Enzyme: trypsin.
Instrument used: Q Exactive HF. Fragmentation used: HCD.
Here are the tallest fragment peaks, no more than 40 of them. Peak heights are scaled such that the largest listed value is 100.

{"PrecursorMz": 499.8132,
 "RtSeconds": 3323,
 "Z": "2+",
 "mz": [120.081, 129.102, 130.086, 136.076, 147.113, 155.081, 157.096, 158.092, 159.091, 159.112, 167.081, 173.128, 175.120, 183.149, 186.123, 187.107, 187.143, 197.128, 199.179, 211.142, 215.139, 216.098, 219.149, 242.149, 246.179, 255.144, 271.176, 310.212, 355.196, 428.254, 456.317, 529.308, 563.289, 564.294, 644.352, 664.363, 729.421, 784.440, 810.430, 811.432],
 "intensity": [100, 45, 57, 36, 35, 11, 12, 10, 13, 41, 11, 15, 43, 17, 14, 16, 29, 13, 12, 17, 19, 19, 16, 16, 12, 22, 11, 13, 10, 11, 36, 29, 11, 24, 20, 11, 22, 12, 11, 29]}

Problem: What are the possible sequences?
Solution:
1. SQTILPLVK - 98%

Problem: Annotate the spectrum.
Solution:
147.113	y1
246.179	y2
456.317	y4
216.098	b2
129.102	y1-H2O
130.086	y1-NH3

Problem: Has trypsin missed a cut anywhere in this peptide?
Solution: Zero missed sites.